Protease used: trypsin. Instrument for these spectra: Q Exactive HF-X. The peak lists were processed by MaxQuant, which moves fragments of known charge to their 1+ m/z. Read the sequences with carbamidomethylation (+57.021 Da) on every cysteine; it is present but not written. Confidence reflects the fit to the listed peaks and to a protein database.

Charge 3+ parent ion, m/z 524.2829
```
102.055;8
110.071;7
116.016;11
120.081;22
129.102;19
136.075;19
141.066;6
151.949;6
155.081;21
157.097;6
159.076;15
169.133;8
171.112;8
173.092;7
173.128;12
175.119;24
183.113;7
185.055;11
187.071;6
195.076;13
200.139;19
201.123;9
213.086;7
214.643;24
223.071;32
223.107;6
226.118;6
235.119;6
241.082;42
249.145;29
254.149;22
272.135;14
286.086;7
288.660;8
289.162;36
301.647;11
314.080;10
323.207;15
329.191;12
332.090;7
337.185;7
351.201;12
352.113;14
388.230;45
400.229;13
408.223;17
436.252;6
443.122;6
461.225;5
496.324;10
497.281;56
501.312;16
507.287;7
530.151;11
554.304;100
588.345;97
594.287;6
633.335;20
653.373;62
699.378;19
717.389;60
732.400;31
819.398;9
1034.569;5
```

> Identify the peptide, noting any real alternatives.
GEPGPVGPAGVVGPAGPR (prob. 99%)

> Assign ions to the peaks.
mz,ion
102.055,imm(E)
159.076,a2
175.119,y1
187.071,b2
226.118,int GPA
249.145,y5^2
254.149,int GPV
329.191,y3
351.201,int PGPV
400.229,y4
408.223,int PGPVG
497.281,y5
554.304,y6
594.287,b7
653.373,y7
819.398,b10
1034.569,y12

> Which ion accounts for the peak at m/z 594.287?
At m/z 594.287: b7, corresponding to the first 7 residues (GEPGPVG), charge 1+.

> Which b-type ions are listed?
b2, b7 and b10.

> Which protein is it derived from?
Col1a2-prov protein (col1a2.L, Q801M5), residues 962 to 979.